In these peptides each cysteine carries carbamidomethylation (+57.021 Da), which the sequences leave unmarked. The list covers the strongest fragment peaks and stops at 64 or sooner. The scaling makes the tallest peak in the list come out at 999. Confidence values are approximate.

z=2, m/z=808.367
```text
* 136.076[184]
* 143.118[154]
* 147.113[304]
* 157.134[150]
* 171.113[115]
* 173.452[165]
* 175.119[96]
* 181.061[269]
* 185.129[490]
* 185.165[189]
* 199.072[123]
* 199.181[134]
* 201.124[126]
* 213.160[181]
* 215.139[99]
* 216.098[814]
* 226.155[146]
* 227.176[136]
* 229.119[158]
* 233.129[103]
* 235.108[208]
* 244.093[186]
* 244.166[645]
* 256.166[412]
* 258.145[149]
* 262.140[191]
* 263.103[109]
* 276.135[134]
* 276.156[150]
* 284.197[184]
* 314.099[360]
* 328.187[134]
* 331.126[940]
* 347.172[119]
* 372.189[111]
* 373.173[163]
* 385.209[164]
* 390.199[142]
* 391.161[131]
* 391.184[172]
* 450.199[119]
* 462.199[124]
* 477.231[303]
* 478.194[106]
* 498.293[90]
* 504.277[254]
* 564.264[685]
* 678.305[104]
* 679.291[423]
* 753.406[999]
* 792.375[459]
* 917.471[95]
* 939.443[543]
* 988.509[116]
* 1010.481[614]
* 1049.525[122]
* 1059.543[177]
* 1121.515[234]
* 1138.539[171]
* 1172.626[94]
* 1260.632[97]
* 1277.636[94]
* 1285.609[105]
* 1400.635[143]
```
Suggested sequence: SQDFQAFLN[+0.9840]SSQDK (prob. 99%)
Modifications: deamidation on N9; Theoretical neutral mass: 1614.7162 Da; Cleavages seen: 12 of 13; Measured neutral mass: 1614.719 Da; Residues whose order the peaks leave open: S1-Q2
Fragment annotation: y1 (147.113); b2-NH3 (199.072); internal-LN[+0.9840]-CO (201.124); b2 (216.098); internal-LN[+0.9840] (229.119); internal-DF-CO (235.108); internal-QD (244.093); y2 (262.140); internal-DF (263.103); internal-FQ (276.135); b3-NH3 (314.099); b3 (331.126); internal-FQA (347.172); y3-H2O (372.189); y3-NH3 (373.173); y3 (390.199); internal-QDF (391.161); a4 (450.199); internal-DFQA (462.199); y4 (477.231); b4 (478.194); y5 (564.264); y6 (679.291); y7 (792.375); y8 (939.443); y9 (1010.481); y10-NH3 (1121.515); y10 (1138.539); y11 (1285.609); y12 (1400.635)

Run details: Taxon: Fusobacterium nucleatum subsp. nucleatum ATCC 23726. The sample: strain: ATCC 23726; material: cells; genome: NZ_CP028109.1. Cleaved with trypsin. These are HCD spectra acquired on Orbitrap Fusion.